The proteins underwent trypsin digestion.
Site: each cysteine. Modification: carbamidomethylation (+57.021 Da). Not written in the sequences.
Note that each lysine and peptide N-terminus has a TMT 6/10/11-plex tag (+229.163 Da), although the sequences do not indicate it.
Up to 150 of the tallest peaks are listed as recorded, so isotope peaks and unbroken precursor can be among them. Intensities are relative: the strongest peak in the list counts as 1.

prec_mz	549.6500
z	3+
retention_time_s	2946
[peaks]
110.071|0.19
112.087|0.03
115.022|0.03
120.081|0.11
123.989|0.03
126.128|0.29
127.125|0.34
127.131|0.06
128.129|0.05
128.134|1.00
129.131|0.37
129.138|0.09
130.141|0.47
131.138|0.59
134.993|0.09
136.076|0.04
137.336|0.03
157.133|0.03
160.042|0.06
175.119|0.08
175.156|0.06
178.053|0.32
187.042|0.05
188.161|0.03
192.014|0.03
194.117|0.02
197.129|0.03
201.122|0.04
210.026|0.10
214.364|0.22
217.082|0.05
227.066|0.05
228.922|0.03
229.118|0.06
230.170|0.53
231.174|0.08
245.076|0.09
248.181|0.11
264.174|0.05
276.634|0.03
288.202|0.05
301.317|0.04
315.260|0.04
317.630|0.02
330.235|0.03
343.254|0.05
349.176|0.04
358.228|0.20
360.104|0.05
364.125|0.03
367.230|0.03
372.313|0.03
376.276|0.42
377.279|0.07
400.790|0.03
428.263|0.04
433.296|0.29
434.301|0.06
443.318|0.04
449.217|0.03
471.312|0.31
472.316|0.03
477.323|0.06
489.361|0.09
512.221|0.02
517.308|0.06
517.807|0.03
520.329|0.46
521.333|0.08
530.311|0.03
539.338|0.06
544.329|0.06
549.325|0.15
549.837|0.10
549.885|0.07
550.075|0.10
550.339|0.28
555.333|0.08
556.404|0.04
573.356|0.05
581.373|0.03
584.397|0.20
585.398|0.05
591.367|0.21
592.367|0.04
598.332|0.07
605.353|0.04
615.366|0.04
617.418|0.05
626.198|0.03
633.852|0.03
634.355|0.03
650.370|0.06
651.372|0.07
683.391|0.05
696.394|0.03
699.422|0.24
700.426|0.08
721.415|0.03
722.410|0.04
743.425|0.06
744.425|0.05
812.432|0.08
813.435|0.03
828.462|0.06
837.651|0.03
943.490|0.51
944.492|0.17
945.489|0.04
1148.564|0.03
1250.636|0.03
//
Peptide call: QIIDEDLASGK
Reliability: firm
Also possible: -
Mods: only the fixed ones
Monoisotopic mass: 1645.9292 Da
Error: -0.7 ppm
Matched intensity: 65%
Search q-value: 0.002
Residues whose order the peaks leave open: none
Ions assigned: 128.134 -> reporter, 131.138 -> reporter, 230.170 -> cleaved tag, 943.490 -> b6, 130.141 -> reporter, 520.329 -> y3, 376.276 -> y1, 129.131 -> reporter, 127.125 -> reporter, 471.312 -> b2, 433.296 -> y2, 126.128 -> reporter, 699.422 -> b4, 591.367 -> y4, 584.397 -> b3, 358.228 -> b1, 944.492 -> b6 isotope, 245.076 -> DE internal, 129.138 -> reporter, 521.333 -> y3 isotope, 231.174 -> cleaved tag isotope, 700.426 -> b4 isotope, 377.279 -> y1 isotope, 229.118 -> ID internal, 127.131 -> reporter, 434.301 -> y2 isotope, 828.462 -> b5, 227.066 -> DE-H2O internal, 217.082 -> DE-CO internal, 585.398 -> b3 isotope, 360.104 -> DED internal, 128.129 -> reporter, 573.356 -> y4-H2O, 945.489 -> b6 2nd isotope, 201.122 -> ID-CO internal, 592.367 -> y4 isotope, 443.318 -> a2, 556.404 -> a3, 472.316 -> b2 isotope, 330.235 -> a1